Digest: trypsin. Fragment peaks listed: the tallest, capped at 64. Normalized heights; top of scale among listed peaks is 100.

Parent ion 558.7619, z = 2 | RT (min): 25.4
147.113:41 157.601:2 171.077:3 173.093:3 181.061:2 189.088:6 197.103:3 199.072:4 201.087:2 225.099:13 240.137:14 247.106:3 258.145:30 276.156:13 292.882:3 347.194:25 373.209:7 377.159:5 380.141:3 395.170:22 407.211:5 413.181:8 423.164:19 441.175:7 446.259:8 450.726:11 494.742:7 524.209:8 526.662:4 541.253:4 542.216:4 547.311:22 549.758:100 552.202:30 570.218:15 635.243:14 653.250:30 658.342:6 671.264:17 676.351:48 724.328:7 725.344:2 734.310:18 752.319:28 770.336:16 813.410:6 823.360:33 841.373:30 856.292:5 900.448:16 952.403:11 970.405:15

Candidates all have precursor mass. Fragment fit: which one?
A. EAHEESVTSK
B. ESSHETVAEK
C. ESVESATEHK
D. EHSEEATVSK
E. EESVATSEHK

ESSHETVAEK, option B. Series b and y, matched ions: 3 for A, 16 for B, 4 for C, 2 for D and 2 for E.

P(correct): 99%
Peak annotations: 147.113 is y1, 173.093 is internal AE-28, 189.088 is a2, 197.103 is internal SH-28, 199.072 is b2-18, 201.087 is internal AE, 225.099 is internal SH, 258.145 is y2-18, 276.156 is y2, 347.194 is y3, 407.211 is y7^2, 413.181 is a4, 423.164 is b4-18, 441.175 is b4, 446.259 is y4, 450.726 is y8^2, 547.311 is y5, 549.758 is prec-18^2, 552.202 is b5-18, 570.218 is b5, 653.250 is b6-18, 658.342 is y6-18, 671.264 is b6, 676.351 is y6, 752.319 is b7-18, 770.336 is b7, 813.410 is y7, 823.360 is b8-18, 841.373 is b8, 900.448 is y8, 952.403 is b9-18, 970.405 is b9